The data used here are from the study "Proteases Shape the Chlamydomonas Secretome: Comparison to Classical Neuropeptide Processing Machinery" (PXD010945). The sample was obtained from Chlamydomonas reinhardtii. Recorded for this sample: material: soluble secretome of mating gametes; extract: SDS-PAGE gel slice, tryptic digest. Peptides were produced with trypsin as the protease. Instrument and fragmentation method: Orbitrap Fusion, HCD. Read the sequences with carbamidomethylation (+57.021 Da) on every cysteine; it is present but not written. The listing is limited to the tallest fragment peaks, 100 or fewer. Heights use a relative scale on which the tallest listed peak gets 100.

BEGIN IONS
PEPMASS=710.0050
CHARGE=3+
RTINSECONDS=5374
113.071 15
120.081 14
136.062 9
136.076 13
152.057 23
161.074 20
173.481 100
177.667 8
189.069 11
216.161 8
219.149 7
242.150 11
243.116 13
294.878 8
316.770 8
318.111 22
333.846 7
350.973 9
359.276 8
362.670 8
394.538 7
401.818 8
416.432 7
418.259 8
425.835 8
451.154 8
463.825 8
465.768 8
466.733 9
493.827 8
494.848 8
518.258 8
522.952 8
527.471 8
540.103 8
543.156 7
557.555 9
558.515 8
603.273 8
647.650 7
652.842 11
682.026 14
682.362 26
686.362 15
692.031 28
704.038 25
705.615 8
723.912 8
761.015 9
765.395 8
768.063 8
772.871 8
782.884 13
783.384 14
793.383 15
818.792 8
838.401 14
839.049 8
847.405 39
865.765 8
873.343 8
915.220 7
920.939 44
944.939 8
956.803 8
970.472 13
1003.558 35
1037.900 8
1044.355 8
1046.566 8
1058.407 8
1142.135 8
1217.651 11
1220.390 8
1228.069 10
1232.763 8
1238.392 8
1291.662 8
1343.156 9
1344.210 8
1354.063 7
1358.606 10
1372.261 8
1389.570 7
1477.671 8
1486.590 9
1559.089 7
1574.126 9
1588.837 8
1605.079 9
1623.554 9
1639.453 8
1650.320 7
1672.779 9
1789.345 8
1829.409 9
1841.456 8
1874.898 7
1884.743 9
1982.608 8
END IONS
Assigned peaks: 120.081 is imm F | 136.076 is imm Y | 161.074 is a2 | 189.069 is b2 | 603.273 is b10++ | 652.842 is y11++ | 765.395 is y6 | 782.884 is y13++ | 783.384 is y13++ isotope | 838.401 is y14-H2O++ | 847.405 is y14++ | 920.939 is y15++ | 970.472 is y16++
Proposed sequence: GMVFEEMQRPGTPMYNIK (prob. 90%)
PTMs: none
Molecular formula: C93H146N24O27S3
Matched intensity: 19%
Cleavages seen: 7 of 17
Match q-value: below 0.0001
Protein's organism: Chlamydomonas reinhardtii
Residues whose order the peaks leave open: G1-M2, E6-M7, Q8-P10, G11-T12, P13-K18